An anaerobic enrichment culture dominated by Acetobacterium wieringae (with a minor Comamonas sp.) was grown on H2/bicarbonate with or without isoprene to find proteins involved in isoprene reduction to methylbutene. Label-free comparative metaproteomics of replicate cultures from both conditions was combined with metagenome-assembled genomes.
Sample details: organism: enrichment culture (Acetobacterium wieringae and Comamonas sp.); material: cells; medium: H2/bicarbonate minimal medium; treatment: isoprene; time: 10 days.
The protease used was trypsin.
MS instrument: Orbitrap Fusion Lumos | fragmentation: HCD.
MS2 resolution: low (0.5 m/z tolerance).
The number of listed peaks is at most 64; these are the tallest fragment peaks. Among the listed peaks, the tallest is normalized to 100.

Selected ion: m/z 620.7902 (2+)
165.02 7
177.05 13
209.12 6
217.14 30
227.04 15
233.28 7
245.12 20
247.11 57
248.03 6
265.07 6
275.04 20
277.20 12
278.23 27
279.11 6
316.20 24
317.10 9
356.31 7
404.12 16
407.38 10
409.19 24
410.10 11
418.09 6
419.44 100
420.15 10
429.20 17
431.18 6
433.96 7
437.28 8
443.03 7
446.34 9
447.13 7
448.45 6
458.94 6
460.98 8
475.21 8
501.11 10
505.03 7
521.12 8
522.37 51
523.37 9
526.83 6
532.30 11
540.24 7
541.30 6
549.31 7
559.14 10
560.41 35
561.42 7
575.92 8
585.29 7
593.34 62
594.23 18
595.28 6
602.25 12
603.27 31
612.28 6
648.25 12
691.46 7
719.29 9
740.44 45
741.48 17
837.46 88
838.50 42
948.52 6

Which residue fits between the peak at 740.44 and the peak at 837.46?
It works out to 97.02, which fits proline (P) (residue mass 97.05).

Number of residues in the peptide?
Its length is 10 residues.

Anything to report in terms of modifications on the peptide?
Yes, the peptide carries cyclisation to pyroglutamate on the N-terminus.

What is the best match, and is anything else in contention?
(-17.03)-QYEPFALMMK (confidence 99%)

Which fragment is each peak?
mz,ion
247.11,a2
275.04,b2
278.23,y2
404.12,b3
409.19,y3
419.44,y7 2+
501.11,b4
522.37,y4
523.37,y4 M+1
593.34,y5
594.23,y5 M+1
648.25,b5
719.29,b6
740.44,y6
741.48,y6 M+1
837.46,y7
838.50,y7 M+1
948.52,y8-H2O

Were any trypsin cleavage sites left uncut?
The peptide contains none.

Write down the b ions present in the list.
b2, b3, b4, b5 and b6.